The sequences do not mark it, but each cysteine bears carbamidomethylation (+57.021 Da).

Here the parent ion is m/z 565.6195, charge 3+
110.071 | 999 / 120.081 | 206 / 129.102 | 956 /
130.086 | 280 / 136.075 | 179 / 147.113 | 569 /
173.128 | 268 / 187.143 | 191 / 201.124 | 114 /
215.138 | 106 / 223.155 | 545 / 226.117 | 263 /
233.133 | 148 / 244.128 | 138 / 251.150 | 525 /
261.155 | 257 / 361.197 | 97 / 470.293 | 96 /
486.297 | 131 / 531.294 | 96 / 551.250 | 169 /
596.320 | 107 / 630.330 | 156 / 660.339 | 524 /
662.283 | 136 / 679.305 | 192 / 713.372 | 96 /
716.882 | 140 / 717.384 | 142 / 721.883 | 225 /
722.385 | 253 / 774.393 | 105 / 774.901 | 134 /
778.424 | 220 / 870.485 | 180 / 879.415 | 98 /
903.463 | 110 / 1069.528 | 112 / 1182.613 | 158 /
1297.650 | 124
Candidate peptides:
1. KLQEMVSSIQASMDK | 90%
Mods: none
Formula: C70H123N19O25S2
Precursor mass error: -0.7 ppm
Backbone bonds with an ion: 6 of 14
Protein match: Deubiquitinating protein VCPIP1 (Vcpip1, Q8CDG3)
Residues: 1107-1121
Organism: Mus musculus
Observed mass: 1693.837 Da
Residues whose order the peaks leave open: K1-M5, V6-S7, A11-D14
Annotation:
110.071 | 999 [unknown] / 120.081 | 206 [unknown] / 129.102 | 956 [y1-H2O] /
130.086 | 280 [y1-NH3] / 136.075 | 179 [unknown] / 147.113 | 569 [y1] /
173.128 | 268 [unknown] / 187.143 | 191 [unknown] / 201.124 | 114 [unknown] /
215.138 | 106 [unknown] / 223.155 | 545 [unknown] / 226.117 | 263 [unknown] /
233.133 | 148 [unknown] / 244.128 | 138 [y2-H2O] / 251.150 | 525 [unknown] /
261.155 | 257 [unknown] / 361.197 | 97 [unknown] / 470.293 | 96 [unknown] /
486.297 | 131 [unknown] / 531.294 | 96 [unknown] / 551.250 | 169 [y5] /
596.320 | 107 [unknown] / 630.330 | 156 [b5] / 660.339 | 524 [unknown] /
662.283 | 136 [y6-NH3] / 679.305 | 192 [y6] / 713.372 | 96 [unknown] /
716.882 | 140 [unknown] / 717.384 | 142 [unknown] / 721.883 | 225 [unknown] /
722.385 | 253 [unknown] / 774.393 | 105 [y7-H2O] / 774.901 | 134 [unknown] /
778.424 | 220 [unknown] / 870.485 | 180 [unknown] / 879.415 | 98 [y8] /
903.463 | 110 [b8] / 1069.528 | 112 [unknown] / 1182.613 | 158 [unknown] /
1297.650 | 124 [unknown]

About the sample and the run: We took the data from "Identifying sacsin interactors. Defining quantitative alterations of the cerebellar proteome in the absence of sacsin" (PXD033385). Species in the dataset: Homo sapiens and Mus musculus. Conditions of this sample: strain: C57BL/6; material: cerebellum; genotype: Sacs knockout; extract: whole tissue lysate (8 M urea); method: Orbitrap Exploris 480. Digestion of the proteins employed trypsin. Note that fragmentation was by HCD.